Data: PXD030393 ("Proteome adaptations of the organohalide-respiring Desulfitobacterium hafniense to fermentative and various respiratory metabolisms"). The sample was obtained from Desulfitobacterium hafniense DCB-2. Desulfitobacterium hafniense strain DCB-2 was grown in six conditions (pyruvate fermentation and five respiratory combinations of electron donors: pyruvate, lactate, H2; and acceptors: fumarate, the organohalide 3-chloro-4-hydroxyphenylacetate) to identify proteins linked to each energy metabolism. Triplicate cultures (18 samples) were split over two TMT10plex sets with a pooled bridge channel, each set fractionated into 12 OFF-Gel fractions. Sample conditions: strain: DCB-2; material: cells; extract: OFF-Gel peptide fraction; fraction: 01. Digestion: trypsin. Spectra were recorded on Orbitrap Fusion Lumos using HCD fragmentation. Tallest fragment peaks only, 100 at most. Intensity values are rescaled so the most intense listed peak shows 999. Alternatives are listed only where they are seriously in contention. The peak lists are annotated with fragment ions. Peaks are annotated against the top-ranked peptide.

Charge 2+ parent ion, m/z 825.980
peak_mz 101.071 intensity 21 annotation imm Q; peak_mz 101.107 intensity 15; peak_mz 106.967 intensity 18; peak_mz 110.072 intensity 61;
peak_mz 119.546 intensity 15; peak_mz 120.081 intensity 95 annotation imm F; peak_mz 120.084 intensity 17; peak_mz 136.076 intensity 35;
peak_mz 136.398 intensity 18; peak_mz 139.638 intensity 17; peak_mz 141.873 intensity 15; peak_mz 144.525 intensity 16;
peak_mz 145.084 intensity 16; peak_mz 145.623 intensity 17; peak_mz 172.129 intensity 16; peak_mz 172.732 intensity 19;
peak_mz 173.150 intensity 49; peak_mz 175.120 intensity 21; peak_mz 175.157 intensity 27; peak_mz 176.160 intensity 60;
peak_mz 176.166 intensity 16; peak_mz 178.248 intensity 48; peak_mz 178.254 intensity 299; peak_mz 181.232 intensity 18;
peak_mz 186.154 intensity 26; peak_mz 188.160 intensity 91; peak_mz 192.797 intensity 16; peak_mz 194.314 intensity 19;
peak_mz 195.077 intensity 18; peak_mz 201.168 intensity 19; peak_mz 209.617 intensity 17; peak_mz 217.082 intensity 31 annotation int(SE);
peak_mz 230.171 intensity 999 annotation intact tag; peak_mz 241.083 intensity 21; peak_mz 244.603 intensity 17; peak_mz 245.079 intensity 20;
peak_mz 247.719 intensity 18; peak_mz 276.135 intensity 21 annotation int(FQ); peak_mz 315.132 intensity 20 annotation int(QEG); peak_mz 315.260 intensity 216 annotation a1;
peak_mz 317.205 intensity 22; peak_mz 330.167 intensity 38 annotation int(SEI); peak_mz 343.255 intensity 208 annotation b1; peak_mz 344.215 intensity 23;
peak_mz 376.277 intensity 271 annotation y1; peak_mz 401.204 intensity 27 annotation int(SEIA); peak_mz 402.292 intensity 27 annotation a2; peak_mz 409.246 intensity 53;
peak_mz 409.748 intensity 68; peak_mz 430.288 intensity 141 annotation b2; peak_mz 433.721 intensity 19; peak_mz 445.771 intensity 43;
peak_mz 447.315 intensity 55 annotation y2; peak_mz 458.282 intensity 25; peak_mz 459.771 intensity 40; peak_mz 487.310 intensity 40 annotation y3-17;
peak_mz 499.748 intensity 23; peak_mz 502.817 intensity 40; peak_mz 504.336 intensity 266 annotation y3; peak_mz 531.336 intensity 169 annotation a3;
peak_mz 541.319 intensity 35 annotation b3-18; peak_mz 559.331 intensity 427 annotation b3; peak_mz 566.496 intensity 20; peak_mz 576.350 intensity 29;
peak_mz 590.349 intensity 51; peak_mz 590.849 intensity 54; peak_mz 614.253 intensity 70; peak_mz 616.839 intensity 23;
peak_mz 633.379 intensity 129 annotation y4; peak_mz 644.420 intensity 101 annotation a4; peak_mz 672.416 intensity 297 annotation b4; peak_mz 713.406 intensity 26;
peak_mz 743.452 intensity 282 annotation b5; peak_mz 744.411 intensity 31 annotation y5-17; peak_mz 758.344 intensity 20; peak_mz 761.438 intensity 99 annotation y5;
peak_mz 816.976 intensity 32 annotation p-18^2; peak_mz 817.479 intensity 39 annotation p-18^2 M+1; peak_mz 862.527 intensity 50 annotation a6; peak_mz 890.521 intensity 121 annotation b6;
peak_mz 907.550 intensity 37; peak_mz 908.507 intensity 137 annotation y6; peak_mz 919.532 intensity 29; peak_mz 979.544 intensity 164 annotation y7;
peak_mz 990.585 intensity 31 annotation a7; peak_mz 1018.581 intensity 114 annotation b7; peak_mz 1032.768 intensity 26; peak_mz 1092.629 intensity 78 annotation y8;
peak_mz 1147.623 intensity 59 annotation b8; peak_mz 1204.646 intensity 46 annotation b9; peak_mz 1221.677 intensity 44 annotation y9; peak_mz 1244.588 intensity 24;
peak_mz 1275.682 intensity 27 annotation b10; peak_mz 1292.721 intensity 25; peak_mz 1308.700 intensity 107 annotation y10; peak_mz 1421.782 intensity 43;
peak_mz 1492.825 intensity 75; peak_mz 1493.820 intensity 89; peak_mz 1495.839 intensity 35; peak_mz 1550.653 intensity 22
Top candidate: (+229.16)-ISEIAFQEGAK(+229.16)
Estimated probability: 99%
Modified residues: a TMT 6/10/11-plex tag on the N-terminus and a TMT 6/10/11-plex tag on K11
Chemical formula: C69[13C]8H125N15[15N]2O22
Observed mass: 1649.945 Da